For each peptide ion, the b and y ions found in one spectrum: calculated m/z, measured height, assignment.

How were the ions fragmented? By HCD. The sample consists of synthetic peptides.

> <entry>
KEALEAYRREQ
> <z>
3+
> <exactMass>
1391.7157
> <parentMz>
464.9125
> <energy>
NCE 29
         m/e        Abund   Annotation
     147.076            1           y1
     258.145            1           b2
     329.182            1           b3
     376.196            1         y5++
     403.208            1         b7++
     411.714            8         y6++
     432.220            1           y3
     442.266            1           b4
     476.236            2         y7++
     481.259            1         b8++
     532.778            5         y8++
     559.309            1         b9++
     568.296           50         y9++
     571.309            2           b5
     632.818          100        y10++
     642.346            1           b6
END

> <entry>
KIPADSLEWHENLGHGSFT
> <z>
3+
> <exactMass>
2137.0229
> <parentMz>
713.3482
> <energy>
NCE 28
         m/e        Abund   Annotation
     120.066            6           y1
     242.186           38           b2
     267.134            7           y2
     354.166            1           y3
     411.187            2           y4
     525.303            1           b5
     548.246            9           y5
     549.752            4        y10++
     589.304            1        b10++
     605.268           11           y6
     642.791            7        y11++
     653.825            5        b11++
     718.352            4           y7
     763.855            3        y13++
     767.388            2        b13++
     807.371           14        y14++
     832.395            7           y8
     854.462            3           b8
     864.884            9        y15++
     900.403            9        y16++
     936.455           27        b17++
     948.929          100        y17++
     961.437            9           y9
    1005.471            4        y18++
    1040.541            1           b9
    1098.496            8          y10
    1284.576            5          y11
END

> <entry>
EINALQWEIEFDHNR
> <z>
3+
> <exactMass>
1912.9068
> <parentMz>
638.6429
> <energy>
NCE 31
         m/e        Abund   Annotation
     175.119           24           y1
     243.134           34           b2
     289.162           19           y2
     357.177           13           b3
     409.183           12         y6++
     426.221           82           y3
     428.214           21           b4
     465.725           19         y7++
     530.246           10         y8++
     541.248           38           y4
     623.286           51         y9++
     687.315           23        y10++
     688.316           88           y5
     743.857           37        y11++
     779.376           21        y12++
     817.359          100           y6
     836.397           20        y13++
     870.405            7        b14++
     930.443           93           y7
    1059.485           74           y8
    1245.565           78           y9
    1373.623           17          y10
END

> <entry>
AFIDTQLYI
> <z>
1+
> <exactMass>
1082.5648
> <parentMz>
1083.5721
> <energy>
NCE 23
         m/e        Abund   Annotation
     536.308           13           y4
     548.271           14           b5
     676.330           63           b6
     789.414          100           b7
     952.477           66           b8
END

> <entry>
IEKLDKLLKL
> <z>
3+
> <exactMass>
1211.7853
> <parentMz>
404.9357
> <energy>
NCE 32
         m/e        Abund   Annotation
     132.102           31           y1
     243.134           17           b2
     243.686            3         y4++
     260.197          100           y2
     307.734            4         y5++
     365.247            3         y6++
     371.229           35           b3
     373.281           39           y3
     421.789            4         y7++
     484.313           13           b4
     485.837           28         y8++
     486.365           23           y4
     541.353           41         b9++
     550.358           26         y9++
     599.340            6           b5
     614.460           22           y5
     727.435           22           b6
     729.487           46           y6
     840.519           29           b7
     842.571           50           y7
     953.603            3           b8
END

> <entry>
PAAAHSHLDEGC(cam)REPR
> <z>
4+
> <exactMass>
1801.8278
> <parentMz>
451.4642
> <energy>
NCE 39
         m/e        Abund   Annotation
     169.097           14           b2
     175.119           22           y1
     224.619            4         b5++
     240.134           10           b3
     272.172          100           y2
     311.171            4           b4
     336.664            1         b7++
     387.687           14         y6++
     401.214            5           y3
     423.532            4       y10+++
     448.230            2           b5
     450.720            1         b9++
     452.209           42         y7++
     452.542            1       y11+++
     498.229            7       y12+++
     509.722           10         y8++
     521.908            2       y13+++
     535.262            1           b6
     545.587            2       y14+++
     566.264           19         y9++
     569.266            3       y15+++
     634.794           22        y10++
     672.321            1           b7
     678.310           40        y11++
     701.818            1        b13++
     746.839            8        y12++
     774.368            3           y6
     782.358            4        y13++
     817.876            1        y14++
     903.410            3           y7
    1018.437            1           y8
END

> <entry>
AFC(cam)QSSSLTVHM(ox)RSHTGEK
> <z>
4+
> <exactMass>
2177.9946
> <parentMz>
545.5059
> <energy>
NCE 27
         m/e        Abund   Annotation
     147.113            5           y1
     219.113           19           b2
     379.143            6           b3
     433.547            3       y11+++
     500.253            5       y13+++
     529.263           10       y14+++
     549.759            6         y9++
     558.274           25       y15+++
     599.293           10        y10++
     600.960           11       y16+++
     649.817           21        y11++
     654.304          100       y17+++
     703.326           14       y18+++
     706.359           11        y12++
     749.875           10        y13++
     793.391           16        y14++
     836.907           33        y15++
END

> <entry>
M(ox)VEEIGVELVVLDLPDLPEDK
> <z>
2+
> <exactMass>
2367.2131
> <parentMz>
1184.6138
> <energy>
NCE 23
         m/e        Abund   Annotation
     147.113            2           y1
     247.111            3           b2
     262.140            6           y2
     376.154           10           b3
     488.235          100           y4
     505.196           23           b4
     601.319           10           y5
     618.280           24           b5
     675.302           11           b6
     716.346            3           y6
     774.370           34           b7
     813.399           91           y7
     903.413           24           b8
     926.483           31           y8
    1016.497           34           b9
    1041.510           61           y9
    1061.562            2        y19++
    1115.565           52          b10
    1154.594           60          y10
    1214.634           40          b11
    1253.662           60          y11
    1327.718           15          b12
    1352.731           25          y12
    1442.745           15          b13
    1465.815           13          y13
    1555.829           19          b14
    1594.857           15          y14
    1750.947           12          y16
    1880.993            6          b17
END

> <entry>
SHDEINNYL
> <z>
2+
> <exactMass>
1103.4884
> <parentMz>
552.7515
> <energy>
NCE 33
         m/e        Abund   Annotation
     132.102           17           y1
     225.098           29           b2
     295.165           17           y2
     340.125           20           b3
     348.651            4         b6++
     405.672           12         b7++
     469.168           75           b4
     487.204            5         b8++
     582.252           57           b5
     696.295           57           b6
     810.338          100           b7
     973.401            9           b8
END